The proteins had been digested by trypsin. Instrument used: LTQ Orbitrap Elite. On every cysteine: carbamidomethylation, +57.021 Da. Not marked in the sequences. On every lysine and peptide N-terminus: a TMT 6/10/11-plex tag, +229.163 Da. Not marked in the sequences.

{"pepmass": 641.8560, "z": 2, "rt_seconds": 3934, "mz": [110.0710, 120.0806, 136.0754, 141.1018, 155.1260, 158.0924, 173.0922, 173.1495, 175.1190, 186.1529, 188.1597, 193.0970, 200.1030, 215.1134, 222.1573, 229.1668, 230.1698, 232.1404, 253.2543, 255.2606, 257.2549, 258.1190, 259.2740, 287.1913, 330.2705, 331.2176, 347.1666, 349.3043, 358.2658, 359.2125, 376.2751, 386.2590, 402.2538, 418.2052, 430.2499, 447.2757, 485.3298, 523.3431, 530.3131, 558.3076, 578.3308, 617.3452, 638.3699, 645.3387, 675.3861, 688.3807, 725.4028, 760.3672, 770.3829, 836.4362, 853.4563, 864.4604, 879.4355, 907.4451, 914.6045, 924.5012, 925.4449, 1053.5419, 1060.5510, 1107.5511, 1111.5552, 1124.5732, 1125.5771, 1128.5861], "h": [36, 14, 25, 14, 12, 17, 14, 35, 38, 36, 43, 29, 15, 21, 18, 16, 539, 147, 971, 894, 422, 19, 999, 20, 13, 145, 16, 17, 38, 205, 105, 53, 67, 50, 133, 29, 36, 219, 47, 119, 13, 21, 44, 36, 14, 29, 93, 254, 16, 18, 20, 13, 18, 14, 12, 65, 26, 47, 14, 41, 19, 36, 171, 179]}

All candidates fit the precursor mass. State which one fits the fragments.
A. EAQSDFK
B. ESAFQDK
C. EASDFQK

A; EAQSDFK. Matching the b and y ions to the spectrum gives 11 for A, 4 for B and 6 for C.

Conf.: secure
Labelled peaks: F immonium at 120.08, tag ion at 230.17, a1 at 331.22, y1-H2O at 358.27, b1 at 359.21, y1 at 376.28, a2 at 402.25, b2 at 430.25, y2 at 523.34, a3 at 530.31, b3 at 558.31, a4 at 617.35, y3 at 638.37, b4 at 645.34, y4 at 725.40, b5 at 760.37, y5-NH3 at 836.44, y5 at 853.46, y6 at 924.50